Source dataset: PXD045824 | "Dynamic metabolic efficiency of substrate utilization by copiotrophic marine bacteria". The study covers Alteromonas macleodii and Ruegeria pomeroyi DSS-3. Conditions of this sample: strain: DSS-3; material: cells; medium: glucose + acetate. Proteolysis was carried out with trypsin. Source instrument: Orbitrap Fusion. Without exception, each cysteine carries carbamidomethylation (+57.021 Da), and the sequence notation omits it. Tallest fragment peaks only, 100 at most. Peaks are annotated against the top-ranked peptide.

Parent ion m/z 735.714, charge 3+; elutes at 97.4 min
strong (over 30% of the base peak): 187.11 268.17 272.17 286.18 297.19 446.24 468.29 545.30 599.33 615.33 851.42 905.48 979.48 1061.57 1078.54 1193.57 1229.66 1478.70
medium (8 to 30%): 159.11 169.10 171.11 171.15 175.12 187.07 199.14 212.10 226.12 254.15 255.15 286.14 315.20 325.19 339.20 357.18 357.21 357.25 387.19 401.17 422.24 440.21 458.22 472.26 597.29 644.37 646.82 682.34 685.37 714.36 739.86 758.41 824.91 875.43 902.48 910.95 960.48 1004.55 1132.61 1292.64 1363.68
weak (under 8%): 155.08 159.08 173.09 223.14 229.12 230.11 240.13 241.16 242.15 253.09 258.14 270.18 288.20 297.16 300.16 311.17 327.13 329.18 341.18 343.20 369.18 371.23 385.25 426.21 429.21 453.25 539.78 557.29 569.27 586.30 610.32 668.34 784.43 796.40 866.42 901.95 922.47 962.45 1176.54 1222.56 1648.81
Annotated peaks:
ion	m/z
int(AT-H2O)	155.08
int(TG)	159.08
a2	159.11
b2-H2O	169.10
int(VA)	171.11
int(VV-CO)	171.15
int(AT)	173.09
y1	175.12
int(DA)	187.07
b2	187.11
int(VV)	199.14
int(ATG-H2O)	212.10
int(ID)	229.12
int(ATG)	230.11
int(HD)	253.09
y2-NH3	255.15
b3-H2O	268.17
int(VVA)	270.18
y2	272.17
int(GID)	286.14
b3	286.18
int(IDA)	300.16
int(VATG)	329.18
int(ATGI)	343.20
int(GIDA)	357.18
int(SVVA)	357.21
a4	357.25
b4	385.25
int(TGID)	387.19
int(DAVD)	401.17
y7++	426.21
y4	468.29
y9++	539.78
y10++	597.29
y5	599.33
y11++	646.82
y12++	682.34
y6	714.36
y13++	739.86
y14++	796.40
y15++	824.91
y7	851.42
y16-H2O++	866.42
y16++	875.43
y17-H2O++	901.95
y17++	910.95
y18++	960.48
y8-NH3	962.45
y8	979.48
y9	1078.54
y10-NH3	1176.54
y10	1193.57
y11	1292.64
y12	1363.68
y13	1478.70
y15	1648.81
ID: VSVVATGIDAVDVQHDMPVPR
Assignment confidence: 99%
Mods: none | Monoisotopic mass: 2204.1260 Da | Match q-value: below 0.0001 | Protein: Cell division protein FtsZ (ftsZ, Q5LU54) | Organism: Ruegeria pomeroyi | Residues whose order the peaks leave open: V1-S2, P18-V19
Probably co-isolated: AGIPAGVFNVVPSSR (2+, m/z 735.91): b3 242.15, b4 339.20, y4 446.24, y5 545.30, y6 644.37, y7 758.41, y8 905.48, y9 1004.55, y10 1061.57, y11 1132.61, y12 1229.66